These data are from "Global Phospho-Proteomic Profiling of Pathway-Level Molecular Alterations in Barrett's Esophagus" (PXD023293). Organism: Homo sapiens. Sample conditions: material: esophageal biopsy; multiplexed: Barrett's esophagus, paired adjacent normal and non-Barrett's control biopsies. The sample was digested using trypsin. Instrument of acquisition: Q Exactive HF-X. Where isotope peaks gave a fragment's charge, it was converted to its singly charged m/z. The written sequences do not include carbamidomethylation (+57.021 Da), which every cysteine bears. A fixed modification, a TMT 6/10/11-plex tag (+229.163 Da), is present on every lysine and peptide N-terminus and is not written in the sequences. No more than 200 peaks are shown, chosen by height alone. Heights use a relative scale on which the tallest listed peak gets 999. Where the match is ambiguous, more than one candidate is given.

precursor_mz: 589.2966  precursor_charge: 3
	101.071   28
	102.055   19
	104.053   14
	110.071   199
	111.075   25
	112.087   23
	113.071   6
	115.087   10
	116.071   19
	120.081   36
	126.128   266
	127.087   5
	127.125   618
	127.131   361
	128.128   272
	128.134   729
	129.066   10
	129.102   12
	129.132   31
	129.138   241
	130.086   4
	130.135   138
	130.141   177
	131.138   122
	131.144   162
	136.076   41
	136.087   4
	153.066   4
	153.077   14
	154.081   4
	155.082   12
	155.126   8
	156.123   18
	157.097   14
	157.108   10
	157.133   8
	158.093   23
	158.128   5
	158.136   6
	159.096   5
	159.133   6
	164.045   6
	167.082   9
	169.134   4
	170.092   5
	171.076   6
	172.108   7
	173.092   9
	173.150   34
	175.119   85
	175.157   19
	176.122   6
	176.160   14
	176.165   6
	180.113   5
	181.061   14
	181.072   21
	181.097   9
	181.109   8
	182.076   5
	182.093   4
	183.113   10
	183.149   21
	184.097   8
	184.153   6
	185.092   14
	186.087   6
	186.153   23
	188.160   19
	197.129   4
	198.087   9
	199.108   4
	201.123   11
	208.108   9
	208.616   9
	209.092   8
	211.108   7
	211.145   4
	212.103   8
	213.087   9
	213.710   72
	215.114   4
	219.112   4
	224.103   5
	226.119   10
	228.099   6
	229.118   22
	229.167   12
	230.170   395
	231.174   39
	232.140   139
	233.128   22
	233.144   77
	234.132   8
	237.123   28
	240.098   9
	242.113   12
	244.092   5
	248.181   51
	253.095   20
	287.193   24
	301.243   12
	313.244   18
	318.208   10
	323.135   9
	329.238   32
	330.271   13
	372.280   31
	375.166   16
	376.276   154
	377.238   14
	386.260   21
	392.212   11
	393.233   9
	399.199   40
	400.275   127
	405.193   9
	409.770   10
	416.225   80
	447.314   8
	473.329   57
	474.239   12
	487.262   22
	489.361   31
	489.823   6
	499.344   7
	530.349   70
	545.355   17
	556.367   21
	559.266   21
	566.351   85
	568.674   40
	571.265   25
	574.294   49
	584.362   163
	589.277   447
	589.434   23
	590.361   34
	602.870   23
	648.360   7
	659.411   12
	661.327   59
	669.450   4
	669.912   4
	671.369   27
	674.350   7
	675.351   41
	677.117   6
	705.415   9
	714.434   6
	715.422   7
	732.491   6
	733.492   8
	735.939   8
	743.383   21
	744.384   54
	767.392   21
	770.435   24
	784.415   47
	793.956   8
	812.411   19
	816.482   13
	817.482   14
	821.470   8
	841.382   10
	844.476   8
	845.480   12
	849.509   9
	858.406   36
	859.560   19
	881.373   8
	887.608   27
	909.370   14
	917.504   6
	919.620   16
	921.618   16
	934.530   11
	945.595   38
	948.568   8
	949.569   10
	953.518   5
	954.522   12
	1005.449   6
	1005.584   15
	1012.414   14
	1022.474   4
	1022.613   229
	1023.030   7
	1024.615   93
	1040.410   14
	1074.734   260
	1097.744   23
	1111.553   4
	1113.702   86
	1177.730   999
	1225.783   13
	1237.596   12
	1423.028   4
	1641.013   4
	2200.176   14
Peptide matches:
1) GLPSPYNM[Oxidation]SSAPGSR - 0.99
Elemental formula: C72[13C]4H121N20[15N]O25S
Mass error: +0.7 ppm
Matched intensity: 48%
Cleavages seen: 9 of 14
Protein: Desmoplakin (DSP, P15924)
Species: Homo sapiens
Precursor neutral mass: 1764.868 Da
Residues the ladder does not order: P3-S4, P5-Y6, N7-M8, P12-S14
Peak labels: 175.119 [y1] | 416.225 [y4] | 208.616 [y4^2] | 487.262 [y5] | 574.294 [y6] | 661.327 [y7] | 287.193 [b1] | 400.275 [b2] | 584.362 [b4] | 844.476 [b6] | 157.108 [y1-H2O] | 158.093 [y1-NH3] | 399.199 [y4-NH3] | 858.406 [y9-CH4SO] | 566.351 [b4-H2O] | 372.280 [a2] | 556.367 [a4] | 816.482 [a6] | 104.053 [immonium M] | 112.087 [immonium R-NH3] | 136.076 [immonium Y] | 230.170 [intact tag] | 126.128 [reporter ion] | 127.125 [reporter ion] | 127.131 [reporter ion] | 128.128 [reporter ion] | 128.134 [reporter ion] | 129.132 [reporter ion] | 129.138 [reporter ion] | 130.135 [reporter ion] | 130.141 [reporter ion] | 131.138 [reporter ion] | 131.144 [reporter ion] | 159.096 [y1-NH3 iso1] | 176.122 [y1 iso1] | 231.174 [intact tag iso1]